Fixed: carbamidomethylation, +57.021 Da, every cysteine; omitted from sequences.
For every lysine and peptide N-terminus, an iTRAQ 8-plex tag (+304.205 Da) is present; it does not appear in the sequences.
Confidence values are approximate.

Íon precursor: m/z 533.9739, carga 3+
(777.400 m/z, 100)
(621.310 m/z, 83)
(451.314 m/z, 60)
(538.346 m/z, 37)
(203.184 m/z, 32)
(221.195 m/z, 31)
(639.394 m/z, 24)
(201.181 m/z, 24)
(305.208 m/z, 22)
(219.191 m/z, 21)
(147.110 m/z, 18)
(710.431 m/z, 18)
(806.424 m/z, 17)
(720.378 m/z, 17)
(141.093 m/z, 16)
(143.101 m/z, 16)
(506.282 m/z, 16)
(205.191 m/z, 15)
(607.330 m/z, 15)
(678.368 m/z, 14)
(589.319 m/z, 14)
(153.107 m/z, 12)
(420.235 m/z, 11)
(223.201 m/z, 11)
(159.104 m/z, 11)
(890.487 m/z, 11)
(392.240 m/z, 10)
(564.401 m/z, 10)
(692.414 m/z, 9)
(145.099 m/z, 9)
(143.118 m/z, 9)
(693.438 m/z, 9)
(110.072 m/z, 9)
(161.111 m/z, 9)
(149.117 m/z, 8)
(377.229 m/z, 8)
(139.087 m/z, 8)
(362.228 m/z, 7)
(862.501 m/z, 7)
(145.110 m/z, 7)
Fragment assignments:
mz,ion
451.31,y1
538.35,y2
639.39,y3
710.43,y4
392.24,b1
506.28,b2
621.31,b3
720.38,b4
777.40,b5
890.49,b6
692.41,y4-H2O
305.21,cleaved tag
Ranking:
1. SNDVGIATSK: very strong
PTMs: only the fixed ones
Error: -5.6 ppm
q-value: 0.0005
From protein: Titin (A0A480SN35)
Location: 310-319
Protein's organism: Sus scrofa
Precursor neutral mass: 1598.900 Da
Order not shown by the fragments: none

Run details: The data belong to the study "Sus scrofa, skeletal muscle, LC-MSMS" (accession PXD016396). Species of origin: Sus scrofa domesticus. The sample: run type: fraction series; strain: Duroc x Landrace x Large White crossbred; material: longissimus dorsi skeletal muscle; multiplexed diets: control (1.31% lysine), lysine deficiency (0.83% lysine), lysine rescue, pooled reference; fraction: 10. The peptides come from proteins digested with trypsin. Instrument: Orbitrap Fusion (fragmentation by HCD).